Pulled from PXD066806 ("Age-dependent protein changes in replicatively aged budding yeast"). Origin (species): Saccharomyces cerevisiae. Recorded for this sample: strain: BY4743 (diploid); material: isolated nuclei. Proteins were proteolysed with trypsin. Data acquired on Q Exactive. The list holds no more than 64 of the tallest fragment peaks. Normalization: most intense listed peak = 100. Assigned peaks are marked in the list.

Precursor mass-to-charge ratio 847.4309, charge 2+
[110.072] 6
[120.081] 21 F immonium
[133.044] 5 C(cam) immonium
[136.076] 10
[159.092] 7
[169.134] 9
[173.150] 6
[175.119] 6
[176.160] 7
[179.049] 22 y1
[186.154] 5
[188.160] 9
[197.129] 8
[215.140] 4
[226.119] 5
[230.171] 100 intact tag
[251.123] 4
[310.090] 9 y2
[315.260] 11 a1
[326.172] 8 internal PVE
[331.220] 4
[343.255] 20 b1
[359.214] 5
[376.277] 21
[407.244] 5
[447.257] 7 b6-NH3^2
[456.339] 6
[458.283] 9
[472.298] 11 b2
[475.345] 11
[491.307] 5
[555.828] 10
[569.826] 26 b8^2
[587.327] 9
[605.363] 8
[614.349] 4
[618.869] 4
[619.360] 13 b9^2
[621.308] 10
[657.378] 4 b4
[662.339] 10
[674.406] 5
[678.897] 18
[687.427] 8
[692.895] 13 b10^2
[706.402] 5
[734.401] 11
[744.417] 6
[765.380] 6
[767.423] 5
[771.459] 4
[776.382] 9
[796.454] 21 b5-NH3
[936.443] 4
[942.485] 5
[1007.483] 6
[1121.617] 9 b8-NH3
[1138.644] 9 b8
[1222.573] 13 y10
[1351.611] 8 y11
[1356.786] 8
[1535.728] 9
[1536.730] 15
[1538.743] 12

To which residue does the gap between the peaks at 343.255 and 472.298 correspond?
The match is glutamate (E): gap 129.043, residue mass 129.043.

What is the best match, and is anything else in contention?
(+229.16)-IEGQRPVEVFMC(+57.02) (confidence 99%)

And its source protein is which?
Small COPII coat GTPase SAR1 (SAR1, P20606), residues 160 to 171.